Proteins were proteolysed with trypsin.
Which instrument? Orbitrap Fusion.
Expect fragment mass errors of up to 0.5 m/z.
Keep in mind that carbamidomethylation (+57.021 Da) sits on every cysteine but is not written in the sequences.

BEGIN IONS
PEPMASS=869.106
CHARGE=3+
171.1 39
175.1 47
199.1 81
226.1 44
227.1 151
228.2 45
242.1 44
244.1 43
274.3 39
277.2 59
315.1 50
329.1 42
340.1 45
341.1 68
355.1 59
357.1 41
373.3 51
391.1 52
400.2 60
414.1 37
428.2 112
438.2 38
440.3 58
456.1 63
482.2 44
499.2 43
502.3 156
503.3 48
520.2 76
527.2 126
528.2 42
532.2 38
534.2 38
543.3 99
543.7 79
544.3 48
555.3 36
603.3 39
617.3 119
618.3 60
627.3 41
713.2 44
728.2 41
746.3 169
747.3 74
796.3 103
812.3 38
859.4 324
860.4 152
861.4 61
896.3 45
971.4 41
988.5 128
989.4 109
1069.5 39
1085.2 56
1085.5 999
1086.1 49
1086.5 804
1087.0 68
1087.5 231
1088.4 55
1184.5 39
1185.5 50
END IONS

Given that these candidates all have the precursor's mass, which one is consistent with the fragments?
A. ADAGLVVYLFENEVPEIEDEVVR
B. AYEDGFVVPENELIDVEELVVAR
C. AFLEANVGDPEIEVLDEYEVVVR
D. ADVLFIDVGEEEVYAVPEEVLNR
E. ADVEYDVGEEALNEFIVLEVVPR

A

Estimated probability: 98%
Fragment ions:
175.1 → y1 +R
274.3 → y2 +V
373.3 → y3 +V
502.3 → y4 +E
617.3 → y5 +D
746.3 → y6 +E
859.4 → y7 +I
988.5 → y8 +E
1085.5 → y9 +P
543.3 → y9^2
1184.5 → y10 +V
315.1 → b4
428.2 → b5 +L
527.2 → b6 +V
971.4 → y8-NH3
400.2 → a5
499.2 → a6
503.3 → y4 iso1
528.2 → b6 iso1
618.3 → y5 iso1
747.3 → y6 iso1
860.4 → y7 iso1